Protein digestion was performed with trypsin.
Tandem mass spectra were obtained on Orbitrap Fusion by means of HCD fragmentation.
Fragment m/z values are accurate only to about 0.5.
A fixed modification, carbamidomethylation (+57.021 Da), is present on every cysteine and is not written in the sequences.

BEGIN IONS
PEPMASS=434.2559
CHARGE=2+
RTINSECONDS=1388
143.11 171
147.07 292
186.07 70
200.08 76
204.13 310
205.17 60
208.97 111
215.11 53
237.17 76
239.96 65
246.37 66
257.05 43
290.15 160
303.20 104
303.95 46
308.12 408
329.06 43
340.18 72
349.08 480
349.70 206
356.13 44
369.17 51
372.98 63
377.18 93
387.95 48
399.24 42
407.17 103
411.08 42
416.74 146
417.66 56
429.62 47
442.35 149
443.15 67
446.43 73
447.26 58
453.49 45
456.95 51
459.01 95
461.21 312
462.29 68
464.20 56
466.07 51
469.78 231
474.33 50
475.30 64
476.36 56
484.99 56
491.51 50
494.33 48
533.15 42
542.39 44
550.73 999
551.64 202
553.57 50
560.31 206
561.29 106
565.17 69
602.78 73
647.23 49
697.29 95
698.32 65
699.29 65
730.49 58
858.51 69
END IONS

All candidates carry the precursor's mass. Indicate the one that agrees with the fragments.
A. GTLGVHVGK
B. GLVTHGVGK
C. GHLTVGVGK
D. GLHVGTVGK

Best fit: D
Ion types: b and y; matched: 5 for A, 6 for B, 8 for C and 11 for D.

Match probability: 99%
Assigned peaks: 147.07 [y1], 204.13 [y2], 303.20 [y3], 461.21 [y5], 560.31 [y6], 697.29 [y7], 349.08 [y7++], 308.12 [b3], 407.17 [b4], 464.20 [b5], 565.17 [b6], 186.07 [y2-H2O], 542.39 [y6-H2O], 290.15 [b3-H2O], 143.11 [a2], 462.29 [y5 iso1]